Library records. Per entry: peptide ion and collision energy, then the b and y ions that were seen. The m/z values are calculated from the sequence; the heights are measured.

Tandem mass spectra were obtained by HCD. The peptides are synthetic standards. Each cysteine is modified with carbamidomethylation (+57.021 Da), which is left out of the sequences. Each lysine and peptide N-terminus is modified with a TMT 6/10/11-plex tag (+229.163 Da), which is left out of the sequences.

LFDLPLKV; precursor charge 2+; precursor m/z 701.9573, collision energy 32
Mz 343.254 Int 3799 = b1
Mz 475.344 Int 1200 = y2
Mz 490.323 Int 1300 = b2
Mz 588.428 Int 300 = y3
Mz 605.350 Int 10000 = b3
Mz 643.418 Int 3501 = b7 2+
Mz 685.481 Int 6201 = y4
Mz 718.434 Int 3701 = b4
Mz 798.565 Int 5400 = y5
Mz 815.486 Int 200 = b5
Mz 913.592 Int 1000 = y6
Mz 928.570 Int 300 = b6
Mz 1060.660 Int 1700 = y7

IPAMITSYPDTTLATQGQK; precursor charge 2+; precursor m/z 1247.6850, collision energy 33
Mz 343.254 Int 10000 = b1
Mz 376.276 Int 1500 = y1
Mz 440.307 Int 400 = b2
Mz 504.334 Int 500 = y2
Mz 511.344 Int 1200 = b3
Mz 561.356 Int 1801 = y3
Mz 642.385 Int 2400 = b4
Mz 755.469 Int 1899 = b5
Mz 856.516 Int 1100 = b6
Mz 943.548 Int 1500 = b7
Mz 1106.612 Int 1500 = b8
Mz 1388.758 Int 5200 = y11
Mz 1551.822 Int 600 = y12
Mz 1638.854 Int 600 = y13
Mz 1739.901 Int 600 = y14

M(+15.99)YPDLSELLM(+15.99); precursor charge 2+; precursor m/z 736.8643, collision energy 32
Mz 166.053 Int 6099 = y1
Mz 279.137 Int 5400 = y2
Mz 377.206 Int 500 = b1
Mz 392.221 Int 600 = y3
Mz 540.269 Int 2300 = b2
Mz 752.349 Int 4500 = b4
Mz 865.433 Int 3401 = b5
Mz 952.465 Int 1700 = b6
Mz 1081.507 Int 10000 = b7
Mz 1194.591 Int 4299 = b8
Mz 1307.675 Int 1200 = b9

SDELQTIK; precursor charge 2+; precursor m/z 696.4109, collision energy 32
Mz 317.202 Int 1899 = b1
Mz 376.276 Int 10000 = y1
Mz 432.229 Int 8398 = b2
Mz 489.360 Int 3501 = y2
Mz 561.272 Int 6499 = b3
Mz 590.407 Int 5000 = y3
Mz 674.356 Int 5098 = b4
Mz 718.466 Int 3701 = y4
Mz 802.414 Int 6201 = b5
Mz 831.550 Int 3201 = y5
Mz 903.462 Int 4700 = b6
Mz 960.593 Int 3999 = y6
Mz 1016.546 Int 3401 = b7
Mz 1075.620 Int 1600 = y7

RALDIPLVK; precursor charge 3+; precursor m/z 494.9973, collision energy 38
Mz 193.639 Int 100 = b1 2+
Mz 229.158 Int 100 = b2 2+
Mz 285.700 Int 100 = b3 2+
Mz 294.718 Int 100 = y3 2+
Mz 343.213 Int 10000 = b4 2+
Mz 376.276 Int 1899 = y1
Mz 386.271 Int 100 = b1
Mz 399.755 Int 700 = b5 2+
Mz 448.282 Int 1100 = b6 2+
Mz 475.344 Int 2600 = y2
Mz 504.824 Int 500 = b7 2+
Mz 554.358 Int 100 = b8 2+
Mz 588.428 Int 1200 = y3
Mz 685.419 Int 1200 = b4
Mz 685.481 Int 1300 = y4

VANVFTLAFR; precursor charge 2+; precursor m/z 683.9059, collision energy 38
Mz 175.119 Int 10000 = y1
Mz 304.182 Int 100 = y5 2+
Mz 322.187 Int 1200 = y2
Mz 329.239 Int 7900 = b1
Mz 393.224 Int 1100 = y3
Mz 400.276 Int 3301 = b2
Mz 506.309 Int 800 = y4
Mz 514.319 Int 5000 = b3
Mz 607.356 Int 900 = y5
Mz 613.387 Int 5801 = b4
Mz 754.425 Int 1700 = y6
Mz 760.456 Int 2600 = b5
Mz 853.493 Int 900 = y7
Mz 861.503 Int 3301 = b6
Mz 967.536 Int 1600 = y8
Mz 974.587 Int 1200 = b7
Mz 1038.573 Int 5098 = y9
Mz 1045.624 Int 1600 = b8
Mz 1192.693 Int 800 = b9

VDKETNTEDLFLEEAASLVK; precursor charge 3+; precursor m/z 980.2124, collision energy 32
Mz 329.239 Int 300 = b1
Mz 376.276 Int 4900 = y1
Mz 444.266 Int 1100 = b2
Mz 465.787 Int 400 = b4 2+
Mz 475.344 Int 4900 = y2
Mz 516.310 Int 200 = b5 2+
Mz 573.332 Int 500 = b6 2+
Mz 588.428 Int 2200 = y3
Mz 623.856 Int 500 = b7 2+
Mz 675.460 Int 4600 = y4
Mz 688.377 Int 1200 = b8 2+
Mz 745.891 Int 10000 = b9 2+
Mz 746.497 Int 3301 = y5
Mz 802.433 Int 7402 = b10 2+
Mz 817.534 Int 3101 = y6
Mz 875.967 Int 7202 = b11 2+
Mz 930.566 Int 300 = b4
Mz 932.509 Int 3501 = b12 2+
Mz 946.577 Int 2000 = y7
Mz 997.030 Int 3501 = b13 2+
Mz 1061.551 Int 2800 = b14 2+
Mz 1075.620 Int 1899 = y8
Mz 1097.070 Int 2000 = b15 2+
Mz 1132.589 Int 1100 = b16 2+
Mz 1176.105 Int 500 = b17 2+
Mz 1188.704 Int 1000 = y9
Mz 1232.647 Int 200 = b18 2+
Mz 1282.181 Int 200 = b19 2+
Mz 1335.772 Int 400 = y10
Mz 1375.747 Int 100 = b8
Mz 1448.856 Int 200 = y11
Mz 1490.774 Int 200 = b9
Mz 1603.858 Int 100 = b10

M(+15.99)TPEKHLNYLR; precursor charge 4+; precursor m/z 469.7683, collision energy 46
Mz 175.119 Int 8198 = y1
Mz 288.203 Int 1899 = y2
Mz 339.700 Int 100 = y5 2+
Mz 377.206 Int 1500 = b1
Mz 391.575 Int 300 = y7 3+
Mz 400.227 Int 200 = b6 3+
Mz 408.230 Int 800 = y6 2+
Mz 434.589 Int 100 = y8 3+
Mz 451.266 Int 3201 = y3
Mz 466.940 Int 1000 = y9 3+
Mz 478.253 Int 1899 = b2
Mz 531.307 Int 900 = b5 2+
Mz 565.309 Int 10000 = y4
Mz 575.306 Int 100 = b3
Mz 586.859 Int 900 = y7 2+
Mz 599.836 Int 200 = b6 2+
Mz 651.380 Int 600 = y8 2+
Mz 656.378 Int 300 = b7 2+
Mz 678.393 Int 7798 = y5
Mz 699.906 Int 500 = y9 2+
Mz 704.349 Int 300 = b4
Mz 750.430 Int 200 = y10 2+
Mz 815.452 Int 2400 = y6

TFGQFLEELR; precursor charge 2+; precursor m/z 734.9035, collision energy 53
Mz 175.119 Int 10000 = y1
Mz 288.203 Int 5601 = y2
Mz 331.218 Int 4700 = b1
Mz 417.246 Int 1000 = y3
Mz 478.286 Int 2500 = b2
Mz 535.308 Int 3601 = b3
Mz 546.288 Int 300 = y4
Mz 659.372 Int 300 = y5
Mz 663.366 Int 6201 = b4
Mz 806.441 Int 100 = y6
Mz 810.435 Int 1100 = b5
Mz 923.519 Int 200 = b6
Mz 991.521 Int 100 = y8